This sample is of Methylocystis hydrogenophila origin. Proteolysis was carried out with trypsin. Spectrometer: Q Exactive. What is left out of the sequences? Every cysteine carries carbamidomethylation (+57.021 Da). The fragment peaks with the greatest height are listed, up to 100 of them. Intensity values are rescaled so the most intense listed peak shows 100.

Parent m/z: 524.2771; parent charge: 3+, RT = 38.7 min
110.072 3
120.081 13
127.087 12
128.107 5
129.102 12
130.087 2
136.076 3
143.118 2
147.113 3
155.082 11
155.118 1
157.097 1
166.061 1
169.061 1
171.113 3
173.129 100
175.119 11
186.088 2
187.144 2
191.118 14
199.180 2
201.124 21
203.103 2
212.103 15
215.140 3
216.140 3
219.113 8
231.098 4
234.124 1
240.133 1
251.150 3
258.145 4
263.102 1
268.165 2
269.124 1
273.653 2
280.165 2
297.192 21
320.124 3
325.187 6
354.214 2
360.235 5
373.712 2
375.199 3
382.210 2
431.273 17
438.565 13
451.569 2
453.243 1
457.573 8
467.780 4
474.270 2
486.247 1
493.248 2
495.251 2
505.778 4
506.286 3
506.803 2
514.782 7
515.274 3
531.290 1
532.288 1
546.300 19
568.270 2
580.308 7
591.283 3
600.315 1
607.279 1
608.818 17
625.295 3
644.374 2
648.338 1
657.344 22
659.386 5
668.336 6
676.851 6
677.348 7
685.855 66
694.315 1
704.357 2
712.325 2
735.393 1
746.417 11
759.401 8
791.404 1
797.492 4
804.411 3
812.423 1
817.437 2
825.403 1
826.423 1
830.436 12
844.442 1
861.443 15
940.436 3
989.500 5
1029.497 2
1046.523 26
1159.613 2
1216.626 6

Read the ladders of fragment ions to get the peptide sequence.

Neutral precursor mass: 1569.809 Da, from m/z 524.2771 at charge 3+.

For the y series, read from the C-terminus and start from water plus a proton (19.018):
y1 175.119: +156.101 = R
y3 360.235: +185.116 = a gap that fits G + K (order open)
y4 431.273: +71.038 = A
y5 546.300: +115.027 = D
y6 659.386: +113.086 = L/I
y7 746.417: +87.031 = S
y8 861.443: +115.026 = D
y9 989.500: +128.057 = Q
y10 1046.523: +57.023 = G
y11 1159.613: +113.090 = L/I
y12 1216.626: +57.013 = G
From the final y ion to the whole peptide (MH+): 354.19 = an unresolved gap

Series: b; read from: N-terminus; start: a proton (1.007):
b2 201.124: +200.117 = a gap that fits L/I + S, or T + V (order open)
b3 258.145: +57.021 = G
b ion 825.403: +567.258 = an unresolved gap

b 258.145 plus y 1216.626 differs from the neutral mass plus two protons by 97.05 = P

What the steps support is [gap 200.117]GPGLGQDSLDA[gap 185.116]R; they leave the rest open. L stands for leucine or isoleucine, which have the same mass.

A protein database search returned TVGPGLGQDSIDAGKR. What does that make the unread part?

- TV: calculated 200.116, observed 200.117
- GK: calculated 185.116, observed 185.116
Total: 1569.811 Da calculated, 1569.809 Da from the precursor.

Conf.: 99%
Peaks accounted for: 175.119 [y1]; 360.235 [y3]; 431.273 [y4]; 216.140 [y4²⁺]; 546.300 [y5]; 273.653 [y5²⁺]; 659.386 [y6]; 746.417 [y7]; 373.712 [y7²⁺]; 861.443 [y8]; 989.500 [y9]; 495.251 [y9²⁺]; 1046.523 [y10]; 1159.613 [y11]; 580.308 [y11²⁺]; 1216.626 [y12]; 608.818 [y12²⁺]; 657.344 [y13²⁺]; 438.565 [y13³⁺]; 685.855 [y14²⁺]; 457.573 [y14³⁺]; 735.393 [y15²⁺]; 201.124 [b2]; 258.145 [b3]; 825.403 [b9]; 486.247 [y9-H2O²⁺]; 1029.497 [y10-NH3]; 648.338 [y13-H2O²⁺]; 676.851 [y14-H2O²⁺]; 677.348 [y14-NH3²⁺]; 240.133 [b3-H2O]; 173.129 [a2]; 127.087 [int. GP-CO]; 129.102 [int. VG-CO]; 143.118 [int. GL-CO]; 155.082 [int. GP]; 157.097 [int. VG]; 171.113 [int. GL]; 186.088 [int. GQ]; 212.103 [int. GPG]; 268.165 [int. PGL]; 325.187 [int. GPGL]; 453.243 [int. PGLGQ]; 568.270 [int. PGLGQD]